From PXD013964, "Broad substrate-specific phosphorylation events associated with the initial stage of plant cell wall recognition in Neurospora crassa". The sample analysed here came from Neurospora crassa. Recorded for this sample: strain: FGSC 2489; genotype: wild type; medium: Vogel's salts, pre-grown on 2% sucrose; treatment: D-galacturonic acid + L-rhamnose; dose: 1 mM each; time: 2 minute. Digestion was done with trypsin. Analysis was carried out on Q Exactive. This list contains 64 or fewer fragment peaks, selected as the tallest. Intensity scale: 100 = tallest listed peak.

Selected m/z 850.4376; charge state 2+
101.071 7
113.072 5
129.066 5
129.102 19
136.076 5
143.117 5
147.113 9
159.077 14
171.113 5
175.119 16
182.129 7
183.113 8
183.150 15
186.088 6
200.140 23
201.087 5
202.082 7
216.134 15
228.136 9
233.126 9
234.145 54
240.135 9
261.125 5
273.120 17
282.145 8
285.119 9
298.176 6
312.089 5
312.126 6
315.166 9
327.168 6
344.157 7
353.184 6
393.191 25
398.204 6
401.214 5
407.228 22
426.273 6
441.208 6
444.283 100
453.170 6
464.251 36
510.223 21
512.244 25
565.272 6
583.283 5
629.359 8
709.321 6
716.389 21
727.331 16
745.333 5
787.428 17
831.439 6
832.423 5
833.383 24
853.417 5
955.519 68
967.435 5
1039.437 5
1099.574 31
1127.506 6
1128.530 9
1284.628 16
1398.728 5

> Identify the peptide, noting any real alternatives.
SGIGTGQGSPAASGQPISK
How sure: 0.99
Next best: none close

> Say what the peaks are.
m/z 147.11: y1
m/z 234.15: y2
m/z 444.28: y4
m/z 629.36: y6
m/z 716.39: y7
m/z 787.43: y8
m/z 955.52: y10
m/z 1099.57: y12
m/z 315.17: b4
m/z 1128.53: b14
m/z 129.10: y1-H2O
m/z 216.13: y2-H2O
m/z 426.27: y4-H2O
m/z 240.14: b3-H2O
m/z 398.20: b5-H2O
m/z 583.28: b7-H2O
m/z 727.33: b9-H2O
m/z 967.44: b12-NH3
m/z 143.12: internal GI-CO
m/z 159.08: internal GT
m/z 171.11: internal GI
m/z 186.09: internal GQ
m/z 228.14: internal GIG
m/z 273.12: internal QGS
m/z 298.18: internal PIS
m/z 327.17: internal SPAA
m/z 344.16: internal GTGQ
m/z 512.24: internal PAASGQ
m/z 101.07: Q immonium

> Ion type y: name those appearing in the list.
y1, y2, y4, y6, y7, y8, y10 and y12.